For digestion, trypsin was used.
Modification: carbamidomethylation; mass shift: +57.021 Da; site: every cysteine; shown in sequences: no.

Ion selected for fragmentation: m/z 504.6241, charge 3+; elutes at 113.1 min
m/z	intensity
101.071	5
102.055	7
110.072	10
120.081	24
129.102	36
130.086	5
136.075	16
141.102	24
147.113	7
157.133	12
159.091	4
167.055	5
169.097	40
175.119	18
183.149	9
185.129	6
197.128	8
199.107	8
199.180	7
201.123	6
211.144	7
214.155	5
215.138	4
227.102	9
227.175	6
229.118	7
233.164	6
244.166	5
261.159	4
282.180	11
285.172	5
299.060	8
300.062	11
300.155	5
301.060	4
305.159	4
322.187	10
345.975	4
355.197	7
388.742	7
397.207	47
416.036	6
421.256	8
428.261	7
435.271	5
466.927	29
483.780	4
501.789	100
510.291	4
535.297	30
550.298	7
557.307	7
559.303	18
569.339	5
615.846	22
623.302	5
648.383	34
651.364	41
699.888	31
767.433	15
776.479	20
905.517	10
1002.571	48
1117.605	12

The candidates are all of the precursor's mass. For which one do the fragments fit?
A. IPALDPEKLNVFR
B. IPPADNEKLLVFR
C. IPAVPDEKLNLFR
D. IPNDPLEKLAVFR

Candidate A, IPALDPEKLNVFR. How many b and y ions match? 18 for A, 6 for B, 8 for C and 6 for D.

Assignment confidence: 99%
Marked peaks:
y(1) 175.119
y(2) 322.187
y(3) 421.256
y(4) 535.297
y(5) 648.383
y(6) 776.479
y(6)++ 388.742
y(7) 905.517
y(8) 1002.571
y(8)++ 501.789
y(9) 1117.605
y(9)++ 559.303
y(10)++ 615.846
y(11)++ 651.364
y(12)++ 699.888
y(12)+++ 466.927
b(2) 211.144
b(3) 282.180
b(5) 510.291
y(2)-NH3 305.159
y(9)-H2O++ 550.298
a(2) 183.149
PA-CO internal 141.102
AL-CO internal 157.133
PA internal 169.097
AL internal 185.129
PE-CO internal 199.107
LD-CO internal 201.123
PE internal 227.102
LD internal 229.118
ALD internal 300.155
PEK internal 355.197
PALD internal 397.207
PALDPE internal 623.302
imm E 102.055
imm F 120.081